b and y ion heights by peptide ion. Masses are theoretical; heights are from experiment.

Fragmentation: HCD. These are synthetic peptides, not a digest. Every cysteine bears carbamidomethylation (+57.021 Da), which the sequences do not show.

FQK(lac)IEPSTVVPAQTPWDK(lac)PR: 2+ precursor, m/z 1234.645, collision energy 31
175.119;11 (y1)
272.172;15 (y2)
276.134;15 (b2)
472.288;24 (y3)
476.250;100 (b3)
587.315;4 (y4)
589.334;31 (b4)
601.327;1 (b10++)
634.325;2 (y10++)
683.859;1 (y11++)
718.377;27 (b5)
773.394;1 (y5)
815.430;1 (b6)
827.433;3 (y14++)
870.447;25 (y6)
875.960;2 (y15++)
902.462;3 (b7)
940.481;2 (y16++)
941.491;3 (b16++)
971.495;9 (y7)
1003.509;2 (b8)
1099.553;3 (y8)
1102.578;9 (b9)
1161.110;1 (y19++)
1170.590;4 (y9)
1201.646;9 (b10)
1267.643;92 (y10)
1298.699;1 (b11)
1366.711;14 (y11)
1369.736;1 (b12)
1465.780;6 (y12)
1566.828;4 (y13)
1598.842;1 (b14)
1653.859;1 (y14)
1750.912;31 (y15)
1879.955;6 (y16)
1881.974;3 (b16)
1993.039;2 (y17)

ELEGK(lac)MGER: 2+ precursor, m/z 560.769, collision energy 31
175.119;53 (y1)
243.134;40 (b2)
304.162;8 (y2)
315.161;3 (b5++)
346.673;6 (y5++)
361.183;91 (y3)
375.184;8 (y6++)
439.705;1 (y7++)
492.223;93 (y4)
496.247;1 (y8++)
629.314;1 (b5)
692.340;14 (y5)
749.361;100 (y6)
817.376;1 (b7)
878.404;84 (y7)
991.488;7 (y8)

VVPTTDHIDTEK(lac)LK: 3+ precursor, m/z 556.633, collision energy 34
147.113;100 (y1)
199.144;56 (b2)
260.197;19 (y2)
460.313;10 (y3)
528.290;18 (y8++)
585.804;6 (y9++)
636.328;26 (y10++)
686.851;46 (y11++)
690.403;23 (y5)
735.378;78 (y12++)
750.378;8 (b7)
805.430;54 (y6)
918.514;31 (y7)
1055.573;19 (y8)
1170.600;14 (y9)
1271.648;9 (y10)

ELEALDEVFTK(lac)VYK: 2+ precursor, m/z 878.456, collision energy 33
147.113;32 (y1)
243.134;69 (b2)
310.176;41 (y2)
372.177;40 (b3)
409.245;26 (y3)
443.214;20 (b4)
609.361;27 (y4)
657.353;8 (y10++)
710.408;34 (y5)
857.477;65 (y6)
956.545;28 (y7)
1085.588;26 (y8)
1200.615;100 (y9)
1313.699;41 (y10)
1384.736;26 (y11)
1513.778;15 (y12)